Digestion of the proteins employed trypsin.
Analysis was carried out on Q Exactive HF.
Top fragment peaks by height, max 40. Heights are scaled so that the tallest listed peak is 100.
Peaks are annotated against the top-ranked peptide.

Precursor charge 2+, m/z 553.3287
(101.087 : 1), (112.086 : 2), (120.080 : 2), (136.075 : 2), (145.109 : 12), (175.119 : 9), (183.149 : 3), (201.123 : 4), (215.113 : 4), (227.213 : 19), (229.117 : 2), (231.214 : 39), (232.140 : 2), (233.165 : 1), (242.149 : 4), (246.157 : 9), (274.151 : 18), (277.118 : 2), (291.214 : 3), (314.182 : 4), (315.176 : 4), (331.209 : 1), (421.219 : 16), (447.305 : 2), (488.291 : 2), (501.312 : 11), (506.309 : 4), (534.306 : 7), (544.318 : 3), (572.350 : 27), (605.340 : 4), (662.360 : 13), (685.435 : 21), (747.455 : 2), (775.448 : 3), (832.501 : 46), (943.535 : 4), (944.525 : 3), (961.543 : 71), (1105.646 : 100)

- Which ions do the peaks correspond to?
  [(1105.65, "parent"), (832.50, "y8"), (572.35, "y6"), (685.44, "y7"), (274.15, "b1"), (421.22, "b2"), (662.36, "b5"), (145.11, "tag ion"), (501.31, "y5"), (246.16, "a1"), (175.12, "y1"), (534.31, "b3"), (605.34, "b4"), (242.15, "int. IAG"), (506.31, "a3"), (215.11, "y2-17"), (314.18, "y3-17"), (775.45, "b6"), (544.32, "parent-18^2"), (120.08, "imm F"), (232.14, "y2"), (112.09, "imm R-17"), (747.46, "a6"), (331.21, "y3")]

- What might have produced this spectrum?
  #1 (+144.10)-EFIAGIVGR (0.99)

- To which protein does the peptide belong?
  Trypsin/alpha-amylase inhibitor CMX2 (Q43691, Triticum aestivum), residues 112 to 120 (shared; other genes: 7).